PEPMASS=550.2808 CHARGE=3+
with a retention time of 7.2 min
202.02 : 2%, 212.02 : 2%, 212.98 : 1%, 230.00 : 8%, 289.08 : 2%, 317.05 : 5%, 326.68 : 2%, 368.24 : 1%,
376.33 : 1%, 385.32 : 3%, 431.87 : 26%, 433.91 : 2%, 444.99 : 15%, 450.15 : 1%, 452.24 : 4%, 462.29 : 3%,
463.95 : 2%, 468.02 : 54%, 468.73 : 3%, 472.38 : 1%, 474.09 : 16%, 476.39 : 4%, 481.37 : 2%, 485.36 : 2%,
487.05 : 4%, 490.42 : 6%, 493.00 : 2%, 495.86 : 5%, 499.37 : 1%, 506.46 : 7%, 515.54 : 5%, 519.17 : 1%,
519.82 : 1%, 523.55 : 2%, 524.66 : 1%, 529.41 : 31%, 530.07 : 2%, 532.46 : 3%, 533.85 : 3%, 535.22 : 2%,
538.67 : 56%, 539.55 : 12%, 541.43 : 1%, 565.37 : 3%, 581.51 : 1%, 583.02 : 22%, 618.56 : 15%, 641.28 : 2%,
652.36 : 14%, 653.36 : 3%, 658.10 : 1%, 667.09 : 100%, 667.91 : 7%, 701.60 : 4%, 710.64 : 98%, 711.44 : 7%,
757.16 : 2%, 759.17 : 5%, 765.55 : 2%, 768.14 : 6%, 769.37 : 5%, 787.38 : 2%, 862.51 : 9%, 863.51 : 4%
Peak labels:
b2	230.00
b3	317.05
y5²⁺	326.68
y7²⁺	431.87
y12³⁺	444.99
y3	452.24
y13³⁺	474.09
y8²⁺	495.86
y4	565.37
y10²⁺	583.02
y11²⁺	618.56
b7-H2O	641.28
y5	652.36
y5 isotope	653.36
y12²⁺	667.09
y13²⁺	710.64
y6	765.55
y14²⁺	768.14
b8	787.38
y7	862.51
y7 isotope	863.51
Sequence: (cam)-GDSPASSKPISINYR (moderate, 80%)
Observed mass: 1647.821 Da

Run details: Sample from Homo sapiens. About 200 mg nucleus pulposus tissue extracted with RIPA and 2% SDS buffers, organic-solvent cleanup, 10% SDS-PAGE pre-fractionation, in-gel tryptic digestion, label-free ESI-LC-MS/MS on an LTQ Orbitrap Velos. Proteins were proteolysed with trypsin. Measured on LTQ Orbitrap Velos (CID). Fragment tolerance: 0.5 m/z.